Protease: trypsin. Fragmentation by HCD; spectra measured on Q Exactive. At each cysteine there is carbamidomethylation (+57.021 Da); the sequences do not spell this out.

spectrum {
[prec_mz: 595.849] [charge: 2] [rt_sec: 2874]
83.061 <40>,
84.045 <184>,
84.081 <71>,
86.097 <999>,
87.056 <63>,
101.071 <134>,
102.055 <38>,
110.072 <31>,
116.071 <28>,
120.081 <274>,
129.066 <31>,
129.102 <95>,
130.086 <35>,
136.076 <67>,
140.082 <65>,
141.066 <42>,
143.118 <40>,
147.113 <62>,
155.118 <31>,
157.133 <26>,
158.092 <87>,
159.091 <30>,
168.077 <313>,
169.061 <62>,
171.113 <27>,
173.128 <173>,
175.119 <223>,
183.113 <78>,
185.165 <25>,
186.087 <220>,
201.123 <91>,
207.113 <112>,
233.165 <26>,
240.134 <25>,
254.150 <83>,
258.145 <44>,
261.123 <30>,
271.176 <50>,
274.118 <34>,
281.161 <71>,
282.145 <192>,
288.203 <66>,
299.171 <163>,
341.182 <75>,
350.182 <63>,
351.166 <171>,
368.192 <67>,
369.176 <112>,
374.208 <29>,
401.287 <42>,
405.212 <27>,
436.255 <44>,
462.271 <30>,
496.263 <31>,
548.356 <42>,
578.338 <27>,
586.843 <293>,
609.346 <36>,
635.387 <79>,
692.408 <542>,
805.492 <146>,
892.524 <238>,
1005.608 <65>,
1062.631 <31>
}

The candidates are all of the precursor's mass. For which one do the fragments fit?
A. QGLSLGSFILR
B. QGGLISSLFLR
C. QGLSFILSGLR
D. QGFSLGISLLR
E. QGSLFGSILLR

It is A, QGLSLGSFILR.

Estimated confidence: 0.99
Fragment annotation:
m/z 84.045: immonium Q-NH3
m/z 86.097: immonium L/I
m/z 101.071: a1+
m/z 120.081: immonium F
m/z 143.118: internal-GL-CO
m/z 158.092: a2+
m/z 168.077: b2-H2O+
m/z 169.061: b2-NH3+
m/z 171.113: internal-GL
m/z 173.128: internal-LS-CO
m/z 175.119: y1+
m/z 183.113: internal-LS-H2O
m/z 186.087: b2+
m/z 201.123: internal-LS
m/z 240.134: internal-GLS-H2O
m/z 258.145: internal-GLS
m/z 271.176: a3+
m/z 281.161: b3-H2O+
m/z 282.145: b3-NH3+
m/z 288.203: y2+
m/z 299.171: b3+
m/z 368.192: b4-H2O+
m/z 369.176: b4-NH3+
m/z 401.287: y3+
m/z 405.212: internal-LGSF
m/z 548.356: y4+
m/z 586.843: precursor-H2O++
m/z 635.387: y5+
m/z 692.408: y6+
m/z 805.492: y7+
m/z 892.524: y8+
m/z 1005.608: y9+
m/z 1062.631: y10+